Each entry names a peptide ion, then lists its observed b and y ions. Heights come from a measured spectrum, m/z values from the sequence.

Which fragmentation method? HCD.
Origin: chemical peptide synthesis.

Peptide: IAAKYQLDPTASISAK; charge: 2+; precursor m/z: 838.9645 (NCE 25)
147.113 ... 70 "y1",
185.128 ... 130 "b2",
218.150 ... 80 "y2",
256.166 ... 120 "b3",
305.182 ... 250 "y3",
384.261 ... 260 "b4",
418.266 ... 70 "y4",
452.250 ... 20 "b8^2+",
505.298 ... 130 "y5",
547.324 ... 350 "b5",
551.301 ... 10 "b10^2+",
576.335 ... 50 "y6",
586.819 ... 10 "b11^2+",
630.335 ... 50 "b12^2+",
675.382 ... 240 "b6",
677.383 ... 20 "y7",
711.385 ... 510 "y13^2+",
730.393 ... 30 "b14^2+",
746.904 ... 520 "y14^2+",
765.912 ... 20 "b15^2+",
774.436 ... 1000 "y8",
782.422 ... 210 "y15^2+",
788.466 ... 270 "b7",
889.463 ... 490 "y9",
903.493 ... 510 "b8",
1002.547 ... 380 "y10",
1101.594 ... 20 "b10",
1130.605 ... 400 "y11",
1172.631 ... 50 "b11",
1259.663 ... 40 "b12",
1293.668 ... 610 "y12",
1372.747 ... 50 "b13",
1421.763 ... 30 "y13",
1459.779 ... 20 "b14",
1492.801 ... 30 "y14",
1530.816 ... 20 "b15"

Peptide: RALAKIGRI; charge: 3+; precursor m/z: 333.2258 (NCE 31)
132.102 ... 80 "y1",
228.146 ... 150 "b2",
288.203 ... 10 "y2",
293.705 ... 10 "y5^2+",
341.230 ... 340 "b3",
345.224 ... 1000 "y3",
412.267 ... 350 "b4",
458.309 ... 590 "y4",
540.362 ... 240 "b5",
586.404 ... 80 "y5",
657.441 ... 40 "y6"

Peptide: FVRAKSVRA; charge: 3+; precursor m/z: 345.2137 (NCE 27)
202.126 ... 30 "b3^2+",
216.632 ... 20 "y4^2+",
246.156 ... 70 "y2",
247.144 ... 20 "b2",
301.692 ... 30 "b5^2+",
316.198 ... 20 "y6^2+",
394.248 ... 370 "y7^2+",
394.742 ... 300 "b7^2+",
403.245 ... 60 "b3",
432.257 ... 470 "y4",
443.783 ... 1000 "y8^2+",
474.282 ... 30 "b4",
560.352 ... 40 "y5",
602.377 ... 60 "b5",
631.389 ... 40 "y6"

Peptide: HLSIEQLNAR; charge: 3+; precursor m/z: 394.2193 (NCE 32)
175.119 ... 410 "y1",
246.156 ... 270 "y2",
251.150 ... 1000 "b2",
290.658 ... 20 "b5^2+",
338.182 ... 510 "b3",
360.199 ... 970 "y3",
451.266 ... 390 "b4",
473.283 ... 780 "y4",
580.309 ... 300 "b5",
601.342 ... 320 "y5",
708.367 ... 110 "b6",
730.384 ... 20 "y6"

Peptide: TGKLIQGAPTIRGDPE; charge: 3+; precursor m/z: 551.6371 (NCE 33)
148.060 ... 30 "y1",
159.076 ... 30 "b2",
245.113 ... 330 "y2",
287.171 ... 60 "b3",
349.713 ... 100 "b7^2+",
385.232 ... 30 "b8^2+",
400.255 ... 110 "b4",
442.727 ... 500 "y8^2+",
513.340 ... 100 "b5",
573.263 ... 40 "y5",
686.347 ... 110 "y6",
698.420 ... 240 "b7",
704.899 ... 80 "b14^2+",
753.425 ... 10 "b15^2+",
769.457 ... 120 "b8",
787.394 ... 190 "y7",
884.447 ... 1000 "y8",
955.484 ... 10 "y9",
1012.506 ... 60 "y10"

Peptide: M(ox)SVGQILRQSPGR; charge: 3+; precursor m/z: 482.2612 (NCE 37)
175.119 ... 210 "y1",
235.075 ... 90 "b2",
329.193 ... 100 "y3",
334.143 ... 20 "b3",
350.696 ... 30 "y6^2+",
407.238 ... 70 "y7^2+",
416.225 ... 30 "y4",
463.780 ... 150 "y8^2+",
527.809 ... 130 "y9^2+",
544.284 ... 90 "y5",
556.320 ... 1000 "y10^2+",
605.854 ... 400 "y11^2+",
649.370 ... 310 "y12^2+"

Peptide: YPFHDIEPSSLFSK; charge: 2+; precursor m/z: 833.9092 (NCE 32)
147.113 ... 270 "y1",
234.145 ... 690 "y2",
261.123 ... 260 "b2",
381.213 ... 590 "y3",
408.192 ... 100 "b3",
494.297 ... 80 "y4",
545.251 ... 220 "b4",
630.317 ... 670 "y11^2+",
660.278 ... 240 "b5",
703.851 ... 130 "y12^2+",
752.378 ... 400 "y13^2+",
765.414 ... 1000 "y7",
773.362 ... 140 "b6",
894.457 ... 170 "y8",
902.404 ... 600 "b7",
1007.541 ... 150 "y9",
1122.568 ... 530 "y10",
1173.521 ... 100 "b10",
1259.627 ... 300 "y11",
1286.605 ... 290 "b11",
1406.695 ... 220 "y12",
1433.674 ... 150 "b12"

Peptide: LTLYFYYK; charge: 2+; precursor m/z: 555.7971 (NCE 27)
147.113 ... 50 "y1",
215.139 ... 420 "b2",
310.176 ... 120 "y2",
328.223 ... 20 "b3",
448.731 ... 40 "y6^2+",
473.239 ... 140 "y3",
499.255 ... 10 "y7^2+",
620.308 ... 280 "y4",
783.371 ... 560 "y5",
896.455 ... 1000 "y6",
997.503 ... 440 "y7"